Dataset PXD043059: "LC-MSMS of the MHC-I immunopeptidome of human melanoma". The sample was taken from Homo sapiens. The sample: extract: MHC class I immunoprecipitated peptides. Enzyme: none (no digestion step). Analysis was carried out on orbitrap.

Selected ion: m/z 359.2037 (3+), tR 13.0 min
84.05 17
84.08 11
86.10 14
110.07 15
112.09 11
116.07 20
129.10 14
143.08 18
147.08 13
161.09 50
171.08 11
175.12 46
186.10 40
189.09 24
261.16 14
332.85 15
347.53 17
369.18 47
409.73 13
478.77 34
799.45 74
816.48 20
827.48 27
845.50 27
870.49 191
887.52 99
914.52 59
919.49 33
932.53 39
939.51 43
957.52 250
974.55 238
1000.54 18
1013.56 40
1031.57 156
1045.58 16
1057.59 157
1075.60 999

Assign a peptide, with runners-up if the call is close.
TSASRIRER [high, 98%]

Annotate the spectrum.
1075.60 precursor+; 957.52 y8-NH3+; 974.55 y8+; 870.49 y7-NH3+; 887.52 y7+; 799.45 y6-NH3+; 161.09 a2+; 175.12 y1+; 478.77 y8-H2O++; 189.09 b2+; 816.48 y6+; 84.05 E-H2O immonium; 86.10 L/I immonium; 112.09 R-NH3 immonium; 171.08 b2-H2O+

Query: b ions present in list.
b2.

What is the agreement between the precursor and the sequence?
Theoretical m/z = 359.2037, thus error = -0.1 ppm.